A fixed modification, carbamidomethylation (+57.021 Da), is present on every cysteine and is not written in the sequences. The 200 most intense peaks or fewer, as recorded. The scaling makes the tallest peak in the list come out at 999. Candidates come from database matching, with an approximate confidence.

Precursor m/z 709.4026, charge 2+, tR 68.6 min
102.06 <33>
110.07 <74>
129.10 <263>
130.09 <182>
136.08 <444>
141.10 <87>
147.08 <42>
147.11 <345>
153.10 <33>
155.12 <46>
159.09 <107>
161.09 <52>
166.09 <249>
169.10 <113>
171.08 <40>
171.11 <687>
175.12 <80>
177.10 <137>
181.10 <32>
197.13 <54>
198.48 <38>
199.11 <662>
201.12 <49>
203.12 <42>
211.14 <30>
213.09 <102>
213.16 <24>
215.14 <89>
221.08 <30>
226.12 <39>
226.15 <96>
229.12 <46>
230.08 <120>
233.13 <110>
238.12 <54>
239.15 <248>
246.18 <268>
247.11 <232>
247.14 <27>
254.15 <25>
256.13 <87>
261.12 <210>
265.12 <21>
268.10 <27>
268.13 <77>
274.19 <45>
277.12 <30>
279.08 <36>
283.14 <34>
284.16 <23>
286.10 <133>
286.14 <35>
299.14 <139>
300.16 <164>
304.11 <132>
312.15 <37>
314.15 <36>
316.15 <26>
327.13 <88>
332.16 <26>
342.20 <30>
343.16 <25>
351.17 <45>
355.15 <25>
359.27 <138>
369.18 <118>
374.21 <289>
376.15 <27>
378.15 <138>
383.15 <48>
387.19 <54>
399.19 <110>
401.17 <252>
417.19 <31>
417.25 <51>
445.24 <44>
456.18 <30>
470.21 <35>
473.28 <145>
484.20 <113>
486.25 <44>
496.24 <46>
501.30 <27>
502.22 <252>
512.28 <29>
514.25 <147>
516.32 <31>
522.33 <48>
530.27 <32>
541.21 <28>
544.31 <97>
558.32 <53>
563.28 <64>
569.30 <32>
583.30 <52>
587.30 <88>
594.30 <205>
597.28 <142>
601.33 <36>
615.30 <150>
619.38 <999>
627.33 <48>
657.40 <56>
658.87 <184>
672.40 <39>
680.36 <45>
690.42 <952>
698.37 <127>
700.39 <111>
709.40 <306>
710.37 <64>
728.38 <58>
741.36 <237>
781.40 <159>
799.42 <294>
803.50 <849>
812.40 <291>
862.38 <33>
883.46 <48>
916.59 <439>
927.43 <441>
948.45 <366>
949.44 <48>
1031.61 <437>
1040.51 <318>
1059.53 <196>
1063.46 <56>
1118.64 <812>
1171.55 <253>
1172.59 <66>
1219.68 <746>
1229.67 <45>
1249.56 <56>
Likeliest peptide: TPTSDLLAPYLVK, almost certain, 99%
PTMs: none | Chemical formula: C66H108N14O20 | Calculated monoisotopic mass: 1416.7864 Da | Error: +3.0 ppm | Intensity explained: 66% | Organism: Sordaria macrospora | Precursor neutral mass: 1416.791 Da
Fragment ions: 619.38 = y5; 690.42 = y6; 803.50 = y7; 1118.64 = y10; 1219.68 = y11; 171.11 = a2; 199.11 = b2; 136.08 = imm(Y); 916.59 = y8; 1031.61 = y9; 147.11 = y1; 709.40 = precursor^2+; 799.42 = b8; 374.21 = PYL internal; 246.18 = y2; 129.10 = y1-H2O; 401.17 = PTSD internal; 502.22 = b5; 261.12 = PY internal; 1059.53 = b10; 658.87 = y12^2+; 130.09 = y1-NH3; 300.16 = b3; 781.40 = b8-H2O; 615.30 = b6; 514.25 = PTSDL internal; 473.28 = PYLV internal; 597.28 = b6-H2O; 359.27 = y3; 286.10 = TSD-H2O internal; 304.11 = TSD internal; 369.18 = b4-H2O; 484.20 = b5-H2O; 169.10 = AP internal; 700.39 = precursor-H2O^2+; 233.13 = PY-CO internal; 587.30 = a6; 141.10 = AP-CO internal; 268.13 = PTS-H2O internal; 728.38 = b7; 387.19 = b4; 201.12 = DL-CO internal; 522.33 = y4; 627.33 = PTSDLL internal; 229.12 = DL internal; 286.14 = PTS internal; 181.10 = b2-H2O; 516.32 = y9^2+; 342.20 = DLL internal; 316.15 = SDL internal; 332.16 = APY internal; 213.16 = LV internal
Apparently also in the isolation window: VM[+15.9949]MLDAFGGFASR, 2+, precursor 709.33. Ions: 175.12 = y1; 247.11 = b2; 378.15 = b3; 594.30 = y6; 812.40 = y8; 927.43 = y9; 1040.51 = y10; 1171.55 = y11

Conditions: Sample origin: Sordaria macrospora. Recorded for this sample: strain: R19027 (wild type); genotype: wild type; genome: PRJNA391581; material: mycelium; time: 7 days; medium: BMM liquid medium; method: trypsin digestion, pH 8. Digestion protease: trypsin.